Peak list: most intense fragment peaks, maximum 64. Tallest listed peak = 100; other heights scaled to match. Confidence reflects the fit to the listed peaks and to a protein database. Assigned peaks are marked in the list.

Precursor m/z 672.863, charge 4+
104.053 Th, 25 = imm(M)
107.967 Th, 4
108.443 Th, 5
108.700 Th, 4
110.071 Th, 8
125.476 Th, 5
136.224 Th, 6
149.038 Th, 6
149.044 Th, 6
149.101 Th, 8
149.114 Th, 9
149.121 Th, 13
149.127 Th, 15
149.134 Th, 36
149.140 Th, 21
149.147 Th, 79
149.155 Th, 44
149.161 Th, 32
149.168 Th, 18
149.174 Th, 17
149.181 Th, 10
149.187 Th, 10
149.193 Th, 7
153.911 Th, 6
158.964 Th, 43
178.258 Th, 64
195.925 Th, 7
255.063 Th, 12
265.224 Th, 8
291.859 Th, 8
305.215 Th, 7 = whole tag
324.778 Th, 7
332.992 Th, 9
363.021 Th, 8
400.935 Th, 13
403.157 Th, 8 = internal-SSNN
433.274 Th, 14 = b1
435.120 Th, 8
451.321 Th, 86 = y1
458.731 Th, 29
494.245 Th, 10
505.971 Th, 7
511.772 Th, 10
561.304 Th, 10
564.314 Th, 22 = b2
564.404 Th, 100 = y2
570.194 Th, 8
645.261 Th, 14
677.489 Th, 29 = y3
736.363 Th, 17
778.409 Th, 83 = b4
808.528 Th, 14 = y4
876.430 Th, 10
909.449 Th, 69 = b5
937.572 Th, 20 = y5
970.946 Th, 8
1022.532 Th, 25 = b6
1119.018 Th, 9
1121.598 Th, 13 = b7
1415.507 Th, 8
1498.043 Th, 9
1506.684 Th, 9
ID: [TMTpro]-QMVDMLVESSNNVEMILK[TMTpro] - 0.99
Modified residues: a TMTpro tag on the N-terminus and a TMTpro tag on K18; Chemical formula: C103[13C]14H200N24[15N]4O36S3; Calculated mass: 2687.4193 Da; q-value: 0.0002; Source protein: Ryanodine receptor 2 (Ryr2, E9Q401); Position in protein: 3997-4014; Neutral mass: 2687.423 Da

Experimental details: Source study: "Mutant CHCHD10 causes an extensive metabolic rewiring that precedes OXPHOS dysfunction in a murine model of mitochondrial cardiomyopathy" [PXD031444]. Species of origin: Mus musculus. The sample was digested using trypsin. Note that the data were acquired on Orbitrap Fusion Lumos with HCD fragmentation.